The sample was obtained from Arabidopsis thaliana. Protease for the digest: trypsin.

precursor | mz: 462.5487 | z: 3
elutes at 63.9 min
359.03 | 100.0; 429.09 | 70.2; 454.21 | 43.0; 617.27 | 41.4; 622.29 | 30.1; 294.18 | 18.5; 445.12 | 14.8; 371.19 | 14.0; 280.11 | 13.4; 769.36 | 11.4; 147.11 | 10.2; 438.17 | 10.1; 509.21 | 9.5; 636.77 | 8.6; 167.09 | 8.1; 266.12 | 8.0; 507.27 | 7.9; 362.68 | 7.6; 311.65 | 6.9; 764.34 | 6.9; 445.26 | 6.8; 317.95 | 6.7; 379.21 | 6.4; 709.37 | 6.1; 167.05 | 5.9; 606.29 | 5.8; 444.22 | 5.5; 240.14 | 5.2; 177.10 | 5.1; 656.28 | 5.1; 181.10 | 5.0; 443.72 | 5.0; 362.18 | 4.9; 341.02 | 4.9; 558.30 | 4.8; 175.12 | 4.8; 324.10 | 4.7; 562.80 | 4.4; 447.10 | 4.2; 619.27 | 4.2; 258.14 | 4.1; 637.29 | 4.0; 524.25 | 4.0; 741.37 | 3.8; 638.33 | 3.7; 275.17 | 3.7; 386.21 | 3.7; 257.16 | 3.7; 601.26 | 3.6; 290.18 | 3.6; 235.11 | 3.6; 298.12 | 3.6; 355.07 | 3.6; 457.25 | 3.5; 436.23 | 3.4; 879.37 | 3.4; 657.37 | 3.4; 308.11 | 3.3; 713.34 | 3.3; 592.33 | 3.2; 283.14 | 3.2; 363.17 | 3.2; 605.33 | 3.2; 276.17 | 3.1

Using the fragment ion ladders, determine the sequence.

Precursor m/z 462.5487 at 3+ works out to 1384.624 Da neutral mass.

y series, C-terminal residue first, counted from water plus a proton (19.018):
y1 147.11: +128.09 = K
y2 294.18: +147.07 = F
y3 454.21: +160.03 = C(+57.02)
y4 617.27: +163.06 = Y
y5 764.34: +147.07 = F
y6 879.37: +115.03 = D
MH+ exceeds the last y ion by 506.26, corresponding to residues not identified by this step

b ladder as read from the N-terminus, with a proton (1.007) as the base:
b ion 379.21: +378.20 = residues not identified by this step
b ion 436.23: +57.02 = G
b ion 507.27: +71.04 = A
b ion 622.29: +115.02 = D
b ion 769.36: +147.07 = F

The steps fix <378.20>GADFYC[Carbamidomethyl]FK, where a mass stands for residues that they leave open.

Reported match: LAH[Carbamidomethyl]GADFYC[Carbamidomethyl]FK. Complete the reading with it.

- LAH[Carbamidomethyl]: calculated 378.202, observed 378.20
Its calculated mass is 1384.623 Da, and the precursor gives 1384.624.

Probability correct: 90%
Ions assigned: 147.11: y1+, 276.17: y2-H2O+, 294.18: y2+, 311.65: b6++, 379.21: b3+, 436.23: b4+, 438.17: internal H[Carbamidomethyl]GAD, 454.21: y3+, 507.27: b5+, 601.26: y9++, 617.27: y4+, 622.29: b6+, 636.77: y10++, 741.37: a7+, 764.34: y5+, 769.36: b7+, 879.37: y6+